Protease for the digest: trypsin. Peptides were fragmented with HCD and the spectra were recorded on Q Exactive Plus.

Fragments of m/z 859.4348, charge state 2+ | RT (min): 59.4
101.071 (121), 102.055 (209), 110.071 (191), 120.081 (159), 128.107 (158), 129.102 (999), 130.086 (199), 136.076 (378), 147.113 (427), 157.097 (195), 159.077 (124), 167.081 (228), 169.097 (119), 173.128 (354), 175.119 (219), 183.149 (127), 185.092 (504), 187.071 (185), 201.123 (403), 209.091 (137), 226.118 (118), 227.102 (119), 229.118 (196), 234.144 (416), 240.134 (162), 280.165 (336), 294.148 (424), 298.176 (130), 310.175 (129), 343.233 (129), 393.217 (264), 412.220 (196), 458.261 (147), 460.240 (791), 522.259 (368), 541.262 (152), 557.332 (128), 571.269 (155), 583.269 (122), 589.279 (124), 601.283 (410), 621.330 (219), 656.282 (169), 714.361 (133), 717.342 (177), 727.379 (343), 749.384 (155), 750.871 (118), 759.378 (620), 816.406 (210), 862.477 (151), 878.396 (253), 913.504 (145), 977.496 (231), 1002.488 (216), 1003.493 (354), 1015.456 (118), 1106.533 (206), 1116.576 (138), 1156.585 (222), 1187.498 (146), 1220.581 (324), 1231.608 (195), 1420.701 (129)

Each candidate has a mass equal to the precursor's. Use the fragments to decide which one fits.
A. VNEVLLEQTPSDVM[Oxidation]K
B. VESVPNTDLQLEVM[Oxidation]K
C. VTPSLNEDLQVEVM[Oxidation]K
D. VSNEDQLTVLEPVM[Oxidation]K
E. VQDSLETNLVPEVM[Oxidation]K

C, sequence VTPSLNEDLQVEVM[Oxidation]K. Matched ions (b and y): 3 for A, 5 for B, 14 for C, 3 for D and 4 for E.

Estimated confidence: 0.99
Peak annotations:
101.071,imm(Q)
102.055,imm(E)
129.102,y1-H2O
130.086,y1-NH3
147.113,y1
173.128,a2
201.123,b2
280.165,b3-H2O
294.148,y2
298.176,b3
393.217,y3
412.220,int PSLN
458.261,y4-CH4SO
522.259,y4
541.262,int PSLNE
557.332,y5-CH4SO
621.330,y5
727.379,y13-CH4SO++
749.384,y6
750.871,y13-NH3++
759.378,y13++
862.477,y7
913.504,y8-CH4SO
977.496,y8
1106.533,y9
1156.585,y10-CH4SO
1220.581,y10
1420.701,y12